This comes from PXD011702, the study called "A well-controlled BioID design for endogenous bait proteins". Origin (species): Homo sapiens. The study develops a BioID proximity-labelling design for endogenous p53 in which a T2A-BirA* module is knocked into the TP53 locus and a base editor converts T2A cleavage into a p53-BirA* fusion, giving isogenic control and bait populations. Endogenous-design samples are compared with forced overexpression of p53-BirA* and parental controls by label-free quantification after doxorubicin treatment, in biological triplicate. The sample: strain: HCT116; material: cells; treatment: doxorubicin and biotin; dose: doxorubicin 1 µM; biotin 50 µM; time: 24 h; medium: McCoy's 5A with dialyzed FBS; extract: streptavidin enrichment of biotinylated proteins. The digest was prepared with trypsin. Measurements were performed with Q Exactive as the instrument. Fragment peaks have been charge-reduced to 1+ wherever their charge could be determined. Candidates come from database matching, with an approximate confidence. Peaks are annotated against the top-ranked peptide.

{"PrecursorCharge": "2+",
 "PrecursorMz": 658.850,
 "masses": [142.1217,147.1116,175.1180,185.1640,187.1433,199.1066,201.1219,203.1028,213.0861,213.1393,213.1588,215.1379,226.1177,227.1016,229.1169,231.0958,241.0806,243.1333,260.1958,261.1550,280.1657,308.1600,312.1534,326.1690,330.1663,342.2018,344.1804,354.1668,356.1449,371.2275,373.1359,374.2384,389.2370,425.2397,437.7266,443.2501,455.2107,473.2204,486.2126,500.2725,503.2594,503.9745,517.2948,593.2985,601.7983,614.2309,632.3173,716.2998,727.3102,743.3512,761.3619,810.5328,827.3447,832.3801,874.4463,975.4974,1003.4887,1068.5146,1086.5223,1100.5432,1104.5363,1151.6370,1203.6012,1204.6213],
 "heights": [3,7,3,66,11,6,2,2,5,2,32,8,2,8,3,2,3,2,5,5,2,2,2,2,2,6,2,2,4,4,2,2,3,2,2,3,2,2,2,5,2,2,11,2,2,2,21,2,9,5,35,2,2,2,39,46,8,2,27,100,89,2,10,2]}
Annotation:
y(9)	1104.5363
a(2)	185.1640
y(8)	975.4974
y(7)	874.4463
y(6)	761.3619
b(2)	213.1588
y(9)-H2O	1086.5223
y(5)	632.3173
y(4)	517.2948
int TL-CO	187.1433
y(10)	1203.6012
int TL	215.1379
y(1)	147.1116
b(3)	342.2018
int ET-H2O	213.0861
y(4)-NH3	500.2725
y(2)	260.1958
y(6)-H2O	743.3512
y(3)-H2O	371.2275
int VE	229.1169
b(4)	443.2501
y(3)	389.2370
int LEDQ	486.2126
int ET	231.0958
int VE-CO	201.1219
int LE	243.1333
int ETL-H2O	326.1690
y(10)-H2O²⁺	593.2985
int VET-H2O	312.1534
b(4)-H2O	425.2397
int EDQ	373.1359
int ETLE	473.2204
y(7)²⁺	437.7266
int VET	330.1663
int ET-CO	203.1028
int ETL	344.1804
Rank 1: LVETLEDQELK - 99%
Matched intensity: 72%
Precursor neutral mass: 1315.685 Da